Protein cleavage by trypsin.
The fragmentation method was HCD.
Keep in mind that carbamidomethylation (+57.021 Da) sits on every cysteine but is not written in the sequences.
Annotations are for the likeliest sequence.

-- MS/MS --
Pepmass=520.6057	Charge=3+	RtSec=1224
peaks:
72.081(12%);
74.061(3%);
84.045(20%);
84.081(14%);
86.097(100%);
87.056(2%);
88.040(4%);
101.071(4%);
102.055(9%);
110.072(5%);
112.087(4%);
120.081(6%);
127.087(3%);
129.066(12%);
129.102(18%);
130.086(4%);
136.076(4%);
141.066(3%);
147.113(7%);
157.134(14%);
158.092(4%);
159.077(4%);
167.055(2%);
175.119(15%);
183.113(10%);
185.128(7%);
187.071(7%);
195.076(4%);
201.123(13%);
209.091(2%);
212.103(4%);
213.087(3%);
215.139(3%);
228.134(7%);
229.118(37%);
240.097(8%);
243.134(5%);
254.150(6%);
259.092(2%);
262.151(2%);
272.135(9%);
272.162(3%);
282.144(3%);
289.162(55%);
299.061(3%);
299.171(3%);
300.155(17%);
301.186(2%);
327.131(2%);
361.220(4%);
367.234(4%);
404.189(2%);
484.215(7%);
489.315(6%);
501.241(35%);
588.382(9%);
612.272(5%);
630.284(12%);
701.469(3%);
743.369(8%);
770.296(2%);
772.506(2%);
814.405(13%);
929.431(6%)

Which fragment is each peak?
  175.119 y1
  262.151 y2
  361.220 y3
  489.315 y4
  588.382 y5
  701.469 y6
  772.506 y7
  158.092 y1-NH3
  240.097 b2-NH3
  770.296 b7-H2O
  101.071 a1
  300.155 internal DAI
  72.081 V immonium
  74.061 T immonium
  84.045 E-H2O immonium
  84.081 K-NH3 immonium
  86.097 L/I immonium
  88.040 D immonium
  102.055 E immonium
  112.087 R-NH3 immonium

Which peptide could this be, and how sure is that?
QQGEETDAIVKVSR
Probability correct: 99%
Lower-ranked matches: none
Another precursor seems to contribute: LNALEPDNR (2+, m/z 521.27): b2 228.134, y2 289.162, b3 299.171, y3 404.189, y4 501.241, y5 630.284, y6 743.369, y7 814.405